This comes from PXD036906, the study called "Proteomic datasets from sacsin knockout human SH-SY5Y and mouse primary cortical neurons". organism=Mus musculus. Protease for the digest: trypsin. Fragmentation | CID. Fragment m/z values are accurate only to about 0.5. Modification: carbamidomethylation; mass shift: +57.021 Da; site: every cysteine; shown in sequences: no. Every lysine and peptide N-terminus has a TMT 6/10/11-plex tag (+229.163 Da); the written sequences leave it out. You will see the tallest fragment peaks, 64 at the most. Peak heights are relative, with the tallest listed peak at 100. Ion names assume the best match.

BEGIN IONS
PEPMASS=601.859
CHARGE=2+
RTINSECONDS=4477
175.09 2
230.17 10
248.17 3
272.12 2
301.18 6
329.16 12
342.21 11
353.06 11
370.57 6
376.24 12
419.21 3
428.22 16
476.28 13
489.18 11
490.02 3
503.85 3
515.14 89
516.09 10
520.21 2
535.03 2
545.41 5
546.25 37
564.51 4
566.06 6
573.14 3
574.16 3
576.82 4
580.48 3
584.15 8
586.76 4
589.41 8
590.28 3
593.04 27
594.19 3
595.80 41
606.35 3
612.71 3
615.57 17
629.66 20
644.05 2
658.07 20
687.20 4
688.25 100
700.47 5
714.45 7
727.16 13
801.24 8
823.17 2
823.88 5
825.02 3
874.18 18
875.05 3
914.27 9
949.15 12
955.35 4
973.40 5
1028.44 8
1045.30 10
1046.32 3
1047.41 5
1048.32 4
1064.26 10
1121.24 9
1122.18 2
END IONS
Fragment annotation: 175.09 = y1 +R | 515.14 = y4 +LLN | 727.16 = y6 +PD | 874.18 = y7 +F | 329.16 = b1 +V | 476.28 = b2 +F | 573.14 = b3 +P | 688.25 = b4 +D | 801.24 = b5 +L | 914.27 = b6 +L | 1028.44 = b7 +N | 272.12 = y2-NH3 | 301.18 = a1 | 593.04 = parent-H2O^2 | 516.09 = y4 M+1 | 875.05 = y7 M+1
Suggested sequence: VFPDLLNR
Est. probability: 98%
PTMs: only the fixed ones
Matched intensity: 46%
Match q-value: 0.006
Neutral mass: 1201.703 Da
Order taken from the database: none